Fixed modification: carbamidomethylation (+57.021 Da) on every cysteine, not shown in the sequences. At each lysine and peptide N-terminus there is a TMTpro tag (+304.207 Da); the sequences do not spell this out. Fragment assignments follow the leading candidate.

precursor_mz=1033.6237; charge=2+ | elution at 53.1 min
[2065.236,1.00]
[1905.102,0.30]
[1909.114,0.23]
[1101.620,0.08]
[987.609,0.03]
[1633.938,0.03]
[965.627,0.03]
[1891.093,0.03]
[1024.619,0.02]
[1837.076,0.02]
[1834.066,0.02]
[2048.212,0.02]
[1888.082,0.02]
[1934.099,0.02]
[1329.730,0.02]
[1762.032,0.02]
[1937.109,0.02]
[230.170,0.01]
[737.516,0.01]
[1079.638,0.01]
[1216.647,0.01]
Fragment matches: 987.609 (b3) | 1024.619 (p-H2O 2+) | 1329.730 (y9) | 737.516 (b1) | 1079.638 (y7) | 1216.647 (y8)
Sequences that fit:
* KLDLSNVQSK with a sodium ion in place of a proton (+21.982 Da); the site is not settled - 40%
Observed mass: 2065.233 Da

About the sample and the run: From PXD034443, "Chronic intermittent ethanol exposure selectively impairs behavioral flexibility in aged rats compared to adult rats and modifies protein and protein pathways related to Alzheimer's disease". Sample species: Rattus norvegicus. Experimental condition: material: hippocampus; time: aged (70 weeks old at start); tmt mix: ethanol gavage and water gavage rats; fraction: 5. Protein digestion was performed with trypsin. Spectra were acquired on Q Exactive HF.